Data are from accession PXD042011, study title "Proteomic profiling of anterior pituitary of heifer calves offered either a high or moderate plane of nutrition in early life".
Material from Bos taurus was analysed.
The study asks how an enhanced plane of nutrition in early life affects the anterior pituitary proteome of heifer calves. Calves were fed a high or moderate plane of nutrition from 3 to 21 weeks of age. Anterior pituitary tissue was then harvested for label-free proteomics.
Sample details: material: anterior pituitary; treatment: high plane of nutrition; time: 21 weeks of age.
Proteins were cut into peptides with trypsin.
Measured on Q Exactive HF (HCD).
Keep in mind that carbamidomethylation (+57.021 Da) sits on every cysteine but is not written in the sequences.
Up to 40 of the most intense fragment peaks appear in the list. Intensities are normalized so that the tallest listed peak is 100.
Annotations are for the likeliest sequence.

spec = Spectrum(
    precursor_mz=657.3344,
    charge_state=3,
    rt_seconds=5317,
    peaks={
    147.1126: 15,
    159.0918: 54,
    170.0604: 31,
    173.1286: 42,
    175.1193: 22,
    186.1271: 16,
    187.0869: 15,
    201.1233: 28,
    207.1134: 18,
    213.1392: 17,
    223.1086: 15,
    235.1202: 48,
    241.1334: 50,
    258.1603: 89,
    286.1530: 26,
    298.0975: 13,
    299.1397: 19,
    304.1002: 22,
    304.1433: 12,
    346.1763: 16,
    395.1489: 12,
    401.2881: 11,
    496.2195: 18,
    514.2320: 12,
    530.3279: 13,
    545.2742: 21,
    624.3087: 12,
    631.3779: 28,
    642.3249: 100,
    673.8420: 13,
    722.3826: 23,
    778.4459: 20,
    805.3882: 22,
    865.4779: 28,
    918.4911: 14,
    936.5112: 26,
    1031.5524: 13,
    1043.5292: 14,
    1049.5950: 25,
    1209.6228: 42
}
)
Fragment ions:
175.1193,y1
401.2881,y3
530.3279,y4
631.3779,y5
778.4459,y6
865.4779,y7
936.5112,y8
1049.5950,y9
1209.6228,y10
673.8420,y11(2+)
722.3826,y12(2+)
201.1233,b2
624.3087,b5
918.4911,y8-H2O
346.1763,b3-H2O
173.1286,a2
395.1489,PHC internal
Assignment: LSYYPHCLASFTELLR
Confidence: high
Formula: C91H136N22O25S
Calculated mass: 1968.9768 Da
Bond coverage: 12 of 15
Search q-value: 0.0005
Observed mass: 1968.981 Da
Residues whose order the peaks leave open: L1-S2